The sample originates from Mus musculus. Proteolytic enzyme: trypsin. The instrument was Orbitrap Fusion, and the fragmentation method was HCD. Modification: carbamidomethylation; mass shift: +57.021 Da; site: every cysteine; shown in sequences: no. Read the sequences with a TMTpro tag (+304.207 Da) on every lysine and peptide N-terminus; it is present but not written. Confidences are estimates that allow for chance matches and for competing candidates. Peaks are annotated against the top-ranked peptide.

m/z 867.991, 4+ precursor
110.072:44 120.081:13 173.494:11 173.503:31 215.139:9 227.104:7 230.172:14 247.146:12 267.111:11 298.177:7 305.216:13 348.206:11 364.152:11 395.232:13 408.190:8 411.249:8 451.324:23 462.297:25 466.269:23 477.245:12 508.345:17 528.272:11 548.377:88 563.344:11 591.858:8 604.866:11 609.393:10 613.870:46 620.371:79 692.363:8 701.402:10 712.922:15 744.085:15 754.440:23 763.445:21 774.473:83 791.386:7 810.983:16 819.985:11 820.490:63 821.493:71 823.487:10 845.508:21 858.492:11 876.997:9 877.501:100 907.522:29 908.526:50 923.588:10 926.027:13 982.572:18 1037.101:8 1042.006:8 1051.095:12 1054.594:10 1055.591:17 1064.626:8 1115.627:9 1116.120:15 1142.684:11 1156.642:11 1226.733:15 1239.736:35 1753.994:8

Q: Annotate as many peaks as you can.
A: 877.501 is b11++, 548.377 is y2+, 774.473 is y4+, 620.371 is y9++, 613.870 is b6++, 110.072 is immonium H, 1239.736 is y9+, 462.297 is b3++, 451.324 is y1+, 466.269 is int. PPSLA, 754.440 is b9-H2O++, 763.445 is b9++, 845.508 is y5+, 982.572 is b13++, 810.983 is b10-H2O++, 712.922 is b8++, 744.085 is b15+++, 1226.733 is b6+, 1116.120 is b15++ isotope, 305.216 is tag ion, 926.027 is b12++, 395.232 is int. PPSL, 1051.095 is b14++, 477.245 is int. PIHE, 528.272 is int. PTTID, 563.344 is b5++, 348.206 is int. PIH, 1142.684 is y8+, 819.985 is b10++, 604.866 is b6-H2O++, 267.111 is int. HE, 858.492 is y13++, 923.588 is b3+, 215.139 is int. TI, 1115.627 is b15++, 1753.994 is b11+, 298.177 is int. PSL, 227.104 is int. EP

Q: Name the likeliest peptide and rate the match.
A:
1) KADTTTPTTIDPIHEPPSLAPEPK [99%]

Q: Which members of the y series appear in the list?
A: y1, y2, y4, y5, y8, y9 and y13.

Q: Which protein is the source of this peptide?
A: Bromodomain-containing protein 4 (Brd4, Q9ESU6), residues 292 to 315.

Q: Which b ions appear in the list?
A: b3, b5, b6, b8, b9, b10, b11, b12, b13, b14 and b15.